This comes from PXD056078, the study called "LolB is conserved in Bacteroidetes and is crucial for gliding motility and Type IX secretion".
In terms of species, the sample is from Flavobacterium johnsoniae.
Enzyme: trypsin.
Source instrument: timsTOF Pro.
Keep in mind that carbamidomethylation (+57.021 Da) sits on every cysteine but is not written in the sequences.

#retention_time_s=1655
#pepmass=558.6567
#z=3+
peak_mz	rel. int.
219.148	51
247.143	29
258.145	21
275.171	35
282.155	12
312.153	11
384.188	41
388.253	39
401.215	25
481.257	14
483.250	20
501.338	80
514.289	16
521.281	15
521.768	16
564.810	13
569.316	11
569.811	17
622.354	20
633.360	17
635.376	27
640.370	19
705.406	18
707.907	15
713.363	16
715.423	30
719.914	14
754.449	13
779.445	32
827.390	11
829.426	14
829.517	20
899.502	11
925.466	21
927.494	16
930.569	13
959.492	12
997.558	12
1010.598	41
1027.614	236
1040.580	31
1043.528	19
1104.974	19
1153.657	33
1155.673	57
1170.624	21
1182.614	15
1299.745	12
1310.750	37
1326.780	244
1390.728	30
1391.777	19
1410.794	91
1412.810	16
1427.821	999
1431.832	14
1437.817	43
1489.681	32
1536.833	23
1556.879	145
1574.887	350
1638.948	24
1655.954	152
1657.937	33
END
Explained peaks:
mz,ion
219.148,a2
247.143,b2
258.145,y2-NH3
275.171,y2
388.253,y3
401.215,TGNK internal
501.338,y4
521.768,b10-H2O++
635.376,y11++
640.370,PTNTIL internal
705.406,y13-H2O++
779.445,y14-NH3++
829.517,y7
930.569,y8
959.492,b9
1010.598,y9-NH3
1027.614,y9
1043.528,b10-NH3
1326.780,y12
1410.794,y13-NH3
1427.821,y13
1556.879,y14-H2O
1574.887,y14
Likeliest peptide: VFTGNKPTNTILIQK
Est. probability: 99%
Modified residues: none
Chemical formula: C76H128N20O22
Monoisotopic mass: 1672.9512 Da
Backbone bonds with an ion: 11 of 14
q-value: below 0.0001
Source protein: Glucose-6-phosphate isomerase (pgi, A0A1M5S0I3)